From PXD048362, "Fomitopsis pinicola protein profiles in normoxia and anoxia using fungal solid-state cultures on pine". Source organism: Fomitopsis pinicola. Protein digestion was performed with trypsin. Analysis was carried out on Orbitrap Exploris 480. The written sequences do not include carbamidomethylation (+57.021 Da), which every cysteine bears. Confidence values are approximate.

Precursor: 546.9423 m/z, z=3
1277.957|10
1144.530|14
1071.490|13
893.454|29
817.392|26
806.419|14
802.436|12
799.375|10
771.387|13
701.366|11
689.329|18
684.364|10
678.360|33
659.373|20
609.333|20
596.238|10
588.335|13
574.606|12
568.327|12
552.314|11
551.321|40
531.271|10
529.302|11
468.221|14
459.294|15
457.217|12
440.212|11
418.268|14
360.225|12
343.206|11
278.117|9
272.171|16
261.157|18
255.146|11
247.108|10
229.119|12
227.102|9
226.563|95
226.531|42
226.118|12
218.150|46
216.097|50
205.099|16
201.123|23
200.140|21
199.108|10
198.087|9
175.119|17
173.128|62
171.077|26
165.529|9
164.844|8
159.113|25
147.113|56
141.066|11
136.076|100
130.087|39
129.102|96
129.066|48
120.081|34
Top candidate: KPGFSGDQYAEVVNK (prob. 0.99)
Modifications: none
Precursor error: +0.1 ppm
Share of listed intensity explained: 33%
Cleavages seen: 8 of 14
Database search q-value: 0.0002
From protein: Epoxide hydrolase N-terminal domain-containing protein (FOMPIDRAFT_1165064, S8E1H1)
Location: 148-162
Observed mass: 1637.805 Da
Stretches of unproven order: K1-D7
Assigned peaks: Imm-Y = 136.076, y_1-H2O = 129.102, y_1 = 147.113, y_1-NH3 = 130.087, Imm-F = 120.081, b_8 = 817.392, y_6 = 659.373, y_2 = 261.157, b_7 = 689.329, y_4 = 459.294, y_5 = 588.335, y_3 = 360.225, b_8-H2O = 799.375